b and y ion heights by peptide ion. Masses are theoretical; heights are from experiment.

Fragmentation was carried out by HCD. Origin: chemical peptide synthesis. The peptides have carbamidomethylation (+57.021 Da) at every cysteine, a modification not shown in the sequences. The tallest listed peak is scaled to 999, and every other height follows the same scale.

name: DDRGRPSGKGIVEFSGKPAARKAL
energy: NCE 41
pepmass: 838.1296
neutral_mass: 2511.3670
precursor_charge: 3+
ms2:
  231.0612: 35  # b2
  300.6461: 75  # b5^2+
  331.2340: 111  # y3
  363.7347: 42  # y7^2+
  387.1623: 71  # b3
  485.2467: 55  # b9^2+
  487.3351: 43  # y4
  513.7574: 123  # b10^2+
  558.3722: 42  # y5
  570.2994: 125  # b11^2+
  600.2849: 34  # b5
  619.8336: 91  # b12^2+
  684.3549: 182  # b13^2+
  726.4621: 999  # y7
  757.8892: 77  # b14^2+
  801.4052: 64  # b15^2+
  829.9159: 43  # b16^2+
  841.3911: 208  # b8
  854.5571: 68  # y8
  893.9634: 134  # b17^2+
  911.5785: 242  # y9
  998.6105: 286  # y10
  1145.6790: 247  # y11
  1274.7216: 135  # y12
  1373.7899: 64  # y13

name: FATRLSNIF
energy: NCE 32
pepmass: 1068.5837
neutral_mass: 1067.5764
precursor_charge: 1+
ms2:
  219.1128: 95  # b2
  320.1605: 67  # b3
  476.2616: 349  # b4
  589.3456: 75  # b5
  676.3777: 63  # b6
  749.4304: 81  # y6
  790.4206: 308  # b7
  850.4781: 69  # y7
  903.5047: 325  # b8
  921.5153: 999  # y8

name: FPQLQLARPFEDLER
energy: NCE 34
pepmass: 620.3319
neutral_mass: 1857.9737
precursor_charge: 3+
ms2:
  175.1190: 222  # y1
  245.1284: 108  # b2
  304.1616: 14  # y2
  373.1870: 59  # b3
  417.2456: 213  # y3
  453.2218: 21  # y7^2+
  477.7796: 17  # b8^2+
  486.2711: 31  # b4
  531.2723: 54  # y8^2+
  532.2725: 56  # y4
  566.7909: 180  # y9^2+
  614.3297: 17  # b5
  623.3329: 269  # y10^2+
  661.3151: 20  # y5
  664.3615: 5  # b11^2+
  687.3622: 521  # y11^2+
  721.8750: 12  # b12^2+
  727.4138: 4  # b6
  743.9042: 999  # y12^2+
  778.4170: 9  # b13^2+
  807.9335: 875  # y13^2+
  856.4600: 346  # y14^2+
  905.4363: 119  # y7

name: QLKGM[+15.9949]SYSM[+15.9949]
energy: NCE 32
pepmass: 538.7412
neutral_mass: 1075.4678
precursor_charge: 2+
ms2:
  166.0532: 999  # y1
  242.1499: 43  # b2
  253.0853: 722  # y2
  574.3018: 44  # b5
  661.3338: 61  # b6
  835.3325: 44  # y7
  911.4291: 36  # b8